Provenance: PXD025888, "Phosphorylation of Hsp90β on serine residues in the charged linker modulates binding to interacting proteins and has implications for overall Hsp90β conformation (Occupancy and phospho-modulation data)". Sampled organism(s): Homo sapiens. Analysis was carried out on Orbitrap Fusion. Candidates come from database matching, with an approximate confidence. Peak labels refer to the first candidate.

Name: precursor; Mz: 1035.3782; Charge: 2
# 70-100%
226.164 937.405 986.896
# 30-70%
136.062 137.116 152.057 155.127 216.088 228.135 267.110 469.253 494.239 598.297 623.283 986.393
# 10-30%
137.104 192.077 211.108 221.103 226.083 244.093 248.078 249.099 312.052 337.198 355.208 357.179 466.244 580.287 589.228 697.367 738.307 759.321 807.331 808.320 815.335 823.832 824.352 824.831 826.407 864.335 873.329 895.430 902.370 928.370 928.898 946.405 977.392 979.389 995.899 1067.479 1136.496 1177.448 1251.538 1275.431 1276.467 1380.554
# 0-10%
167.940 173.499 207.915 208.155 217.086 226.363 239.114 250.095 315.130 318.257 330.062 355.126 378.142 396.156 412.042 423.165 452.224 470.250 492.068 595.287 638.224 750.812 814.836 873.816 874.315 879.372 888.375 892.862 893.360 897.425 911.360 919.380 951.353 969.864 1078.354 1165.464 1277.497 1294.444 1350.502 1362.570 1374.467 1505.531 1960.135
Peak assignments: 986.896 -> prec-H3PO4++ isotope; 226.164 -> y2; 469.253 -> y4; 598.297 -> y5; 986.393 -> prec-H3PO4++; 137.116 -> y1-H2O; 155.127 -> y1; 494.239 -> b4; 623.283 -> b5; 228.135 -> b2; 738.307 -> b6; 808.320 -> y14-H3PO4++; 337.198 -> y3-H2O; 355.208 -> y3; 807.331 -> b7-H3PO4; 697.367 -> y6; 895.430 -> y8-H3PO4; 466.244 -> a4; 979.389 -> b9-H3PO4; 1067.479 -> y10-H3PO4; 211.108 -> b2-NH3; 826.407 -> y7; 580.287 -> y5-H2O; 1275.431 -> b11-H3PO4; 357.179 -> b3; 874.315 -> b15-H3PO4++ isotope; 595.287 -> a5; 1374.467 -> b12-H3PO4; 208.155 -> y2-H2O; 638.224 -> b11-H3PO4++; 873.816 -> b15-H3PO4++; 470.250 -> y4 isotope; 452.224 -> y4-NH3; 396.156 -> internal EHE; 315.130 -> internal NEA; 1165.464 -> y10; 378.142 -> internal EHE-H2O
Candidates:
- VQEHEDS(ph)GDS(ph)EVENEAK(+8), confident, 99%
Theoretical neutral mass: 2068.7391 Da; Mass error: +1.3 ppm; Explained intensity: 47%; Bond coverage: 13 of 16; Source protein: U3 small nucleolar RNA-associated protein 18 homolog (UTP18, Q9Y5J1); Observed mass: 2068.742 Da; Residues the ladder does not order: V1-Q2, G8-S10